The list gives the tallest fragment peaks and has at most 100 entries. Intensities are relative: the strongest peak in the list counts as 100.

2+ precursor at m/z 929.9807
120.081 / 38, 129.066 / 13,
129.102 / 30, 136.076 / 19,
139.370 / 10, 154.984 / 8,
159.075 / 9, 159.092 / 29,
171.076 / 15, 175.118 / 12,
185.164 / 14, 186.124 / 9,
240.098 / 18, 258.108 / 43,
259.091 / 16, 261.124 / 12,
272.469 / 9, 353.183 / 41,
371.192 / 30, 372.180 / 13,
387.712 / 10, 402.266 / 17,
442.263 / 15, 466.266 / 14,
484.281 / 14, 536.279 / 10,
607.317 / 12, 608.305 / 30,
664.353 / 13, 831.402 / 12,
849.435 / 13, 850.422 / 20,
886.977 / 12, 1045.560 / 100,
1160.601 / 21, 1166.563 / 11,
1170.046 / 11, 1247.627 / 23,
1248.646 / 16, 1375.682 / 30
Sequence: EQLLQSN(deam)PVLEAFGNAK
How sure: very high, 99%
Modified residues: deamidation on N7 | Molecular formula: C82H131N21O28 | Monoisotopic mass: 1857.9472 Da | Error: -0.2 ppm | Share of listed intensity explained: 59% | Bonds covered: 9 of 16
Peak assignments: 120.081 is F immonium; 129.102 is y1-18; 240.098 is b2-18; 258.108 is b2; 353.183 is b3-18; 371.192 is b3; 372.180 is y4-17; 442.263 is int(LLQS); 466.266 is b4-18; 484.281 is b4; 536.279 is y5; 607.317 is y6; 849.435 is y8; 1045.560 is y10; 1160.601 is y11; 1247.627 is y12; 1375.682 is y13

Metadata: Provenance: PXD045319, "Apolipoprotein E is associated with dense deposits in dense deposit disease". The sample was taken from Homo sapiens. Experimental condition: material: laser-microdissected glomeruli (FFPE kidney biopsy). Proteins were proteolysed with trypsin.